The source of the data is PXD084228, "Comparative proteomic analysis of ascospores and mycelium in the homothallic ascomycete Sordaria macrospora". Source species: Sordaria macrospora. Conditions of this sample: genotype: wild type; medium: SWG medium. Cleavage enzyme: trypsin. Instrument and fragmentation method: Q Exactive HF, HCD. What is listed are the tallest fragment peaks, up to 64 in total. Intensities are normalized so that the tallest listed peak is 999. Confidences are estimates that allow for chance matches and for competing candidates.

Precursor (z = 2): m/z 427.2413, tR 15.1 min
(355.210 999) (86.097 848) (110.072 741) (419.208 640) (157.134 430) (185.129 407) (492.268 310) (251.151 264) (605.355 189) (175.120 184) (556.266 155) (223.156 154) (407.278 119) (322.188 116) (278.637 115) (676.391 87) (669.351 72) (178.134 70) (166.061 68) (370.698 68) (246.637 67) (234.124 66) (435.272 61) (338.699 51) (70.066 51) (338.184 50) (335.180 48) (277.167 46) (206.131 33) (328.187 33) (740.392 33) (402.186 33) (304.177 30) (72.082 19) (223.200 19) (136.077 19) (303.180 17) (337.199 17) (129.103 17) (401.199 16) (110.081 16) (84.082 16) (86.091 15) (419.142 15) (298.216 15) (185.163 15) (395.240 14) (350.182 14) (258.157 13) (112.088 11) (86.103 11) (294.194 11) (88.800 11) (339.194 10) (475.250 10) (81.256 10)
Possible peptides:
* LALHPM[Oxidation]R (secure, 98%)
Chemical formula: C37H64N12O9S
Monoisotopic mass: 852.4640 Da
Precursor mass error: +4.7 ppm
Organism: Sordaria macrospora
Termini: one end was not made by the enzyme
Stretches of unproven order: P5-M6
Labelled peaks: 70.07 (Imm-P) | 86.10 (Imm-L/I) | 110.07 (Imm-H) | 112.09 (Imm-R-NH3) | 157.13 (a2) | 175.12 (y1) | 185.13 (b2) | 223.16 (int. LH-CO) | 246.64 (y4-CH4SO^2+) | 251.15 (int. LH) | 258.16 (y2-CH4SO) | 278.64 (y4^2+) | 298.22 (b3) | 303.18 (y5-CH4SO^2+) | 322.19 (int. ALH) | 335.18 (y5^2+) | 338.70 (y6-CH4SO^2+) | 355.21 (y3-CH4SO) | 370.70 (y6^2+) | 395.24 (precursor-CH4SO^2+) | 401.20 (y3-H2O) | 407.28 (a4) | 419.21 (y3) | 435.27 (b4) | 492.27 (y4-CH4SO) | 556.27 (y4) | 605.36 (y5-CH4SO) | 669.35 (y5) | 676.39 (y6-CH4SO) | 740.39 (y6)